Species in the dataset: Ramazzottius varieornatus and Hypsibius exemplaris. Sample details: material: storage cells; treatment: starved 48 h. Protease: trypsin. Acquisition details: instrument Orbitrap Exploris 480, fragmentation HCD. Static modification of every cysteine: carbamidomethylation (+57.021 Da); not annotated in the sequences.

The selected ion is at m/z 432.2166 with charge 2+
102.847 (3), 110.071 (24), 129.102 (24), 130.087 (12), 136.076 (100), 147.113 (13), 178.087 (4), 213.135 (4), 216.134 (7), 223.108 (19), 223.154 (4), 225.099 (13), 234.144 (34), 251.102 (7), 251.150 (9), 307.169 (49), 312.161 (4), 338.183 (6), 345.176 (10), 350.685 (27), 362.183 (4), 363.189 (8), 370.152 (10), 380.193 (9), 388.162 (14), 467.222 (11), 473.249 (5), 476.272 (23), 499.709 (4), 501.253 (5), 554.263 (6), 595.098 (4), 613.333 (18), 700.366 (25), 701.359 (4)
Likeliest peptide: YSHLESK, probability 99%
Modifications: none
Chemical formula: C38H58N10O13
Matched intensity: 93%
Bond coverage: 6 of 6
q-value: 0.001
Annotation: immonium Y 136.076, y5^2 307.169, y2 234.144, y6^2 350.685, y6 700.366, y1-H2O 129.102, immonium H 110.071, y4 476.272, a2 223.108, y5 613.333, b3 388.162, internal-SH 225.099, y1 147.113, y1-NH3 130.087, internal-SHLE 467.222, b3-H2O 370.152, y3-H2O 345.176, internal-HL 251.150, internal-HLE 380.193, y3 363.189, b2 251.102, y2-H2O 216.134, internal-SHL 338.183, a4 473.249, b4 501.253, internal-HL-CO 223.154, internal-HLE-H2O 362.183